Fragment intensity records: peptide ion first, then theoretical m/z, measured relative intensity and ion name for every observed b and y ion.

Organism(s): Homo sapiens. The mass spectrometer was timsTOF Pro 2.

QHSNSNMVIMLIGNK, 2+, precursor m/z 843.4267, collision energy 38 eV
x 1420.729 | I 34 | id y13
x 1368.676 | I 17 | id b12
x 1333.697 | I 35 | id y12
x 1255.592 | I 20 | id b11
x 1219.654 | I 24 | id y11
x 1142.508 | I 24 | id b10
x 1132.622 | I 49 | id y10
x 1011.468 | I 40 | id b9
x 898.384 | I 100 | id b8
x 887.538 | I 32 | id y8
x 799.315 | I 38 | id b7
x 788.470 | I 47 | id y7
x 675.386 | I 28 | id y6
x 668.275 | I 71 | id b6
x 554.232 | I 69 | id b5
x 544.345 | I 26 | id y5
x 467.200 | I 23 | id b4
x 431.261 | I 38 | id y4
x 353.157 | I 57 | id b3
x 318.177 | I 68 | id y3
x 266.125 | I 51 | id b2
x 261.156 | I 62 | id y2

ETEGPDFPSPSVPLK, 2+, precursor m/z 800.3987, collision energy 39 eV
x 1340.600 | I 15 | id b13
x 1243.548 | I 18 | id b12
x 1240.657 | I 27 | id y12
x 1183.636 | I 16 | id y11
x 971.556 | I 22 | id y9
x 960.395 | I 28 | id b9
x 824.488 | I 100 | id y8
x 776.310 | I 42 | id b7
x 727.435 | I 26 | id y7
x 640.403 | I 22 | id y6
x 543.350 | I 33 | id y5
x 360.140 | I 53 | id b3
x 357.250 | I 20 | id y3
x 231.098 | I 80 | id b2

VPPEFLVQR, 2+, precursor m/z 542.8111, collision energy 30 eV
x 985.547 | I 57 | id y8
x 888.494 | I 100 | id y7
x 791.441 | I 26 | id y6
x 683.376 | I 79 | id b6
x 662.398 | I 70 | id y5

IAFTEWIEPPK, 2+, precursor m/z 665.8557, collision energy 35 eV
x 1217.620 | I 7 | id y10
x 1146.583 | I 30 | id y9
x 999.515 | I 81 | id y8
x 898.467 | I 22 | id y7
x 861.451 | I 35 | id b7
x 769.424 | I 46 | id y6
x 583.345 | I 60 | id y5
x 562.287 | I 53 | id b5
x 470.261 | I 65 | id y4
x 433.245 | I 48 | id b4
x 341.218 | I 100 | id y3
x 332.197 | I 78 | id b3
x 244.166 | I 38 | id y2

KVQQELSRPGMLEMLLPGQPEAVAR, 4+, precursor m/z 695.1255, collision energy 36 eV
x 1496.789 | I 11 | id b13
x 1254.662 | I 25 | id b11
x 1150.658 | I 33 | id y11
x 1068.569 | I 42 | id b19++
x 969.548 | I 37 | id b8
x 927.502 | I 51 | id b16++
x 924.490 | I 60 | id y9
x 870.960 | I 44 | id b15++
x 827.437 | I 38 | id y8
x 814.418 | I 100 | id b14++
x 770.416 | I 30 | id y7
x 748.898 | I 49 | id b13++
x 684.377 | I 79 | id b12++
x 642.357 | I 72 | id y6
x 545.304 | I 36 | id y5
x 484.288 | I 35 | id b4
x 462.749 | I 48 | id y9++
x 246.156 | I 53 | id y2

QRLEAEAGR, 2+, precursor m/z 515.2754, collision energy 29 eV
x 855.432 | I 46 | id b8
x 798.410 | I 19 | id b7
x 745.384 | I 22 | id y7
x 727.373 | I 100 | id b6
x 632.300 | I 56 | id y6
x 527.294 | I 90 | id b4
x 503.257 | I 58 | id y5
x 303.178 | I 45 | id y3

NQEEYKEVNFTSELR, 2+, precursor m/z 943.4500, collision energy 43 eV
x 1385.706 | I 35 | id y11
x 1094.548 | I 61 | id y9
x 1020.463 | I 100 | id b8
x 965.505 | I 5 | id y8
x 866.437 | I 31 | id y7
x 792.352 | I 35 | id b6
x 752.394 | I 62 | id y6
x 664.257 | I 52 | id b5
x 501.194 | I 61 | id b4
x 288.203 | I 38 | id y2
x 243.109 | I 76 | id b2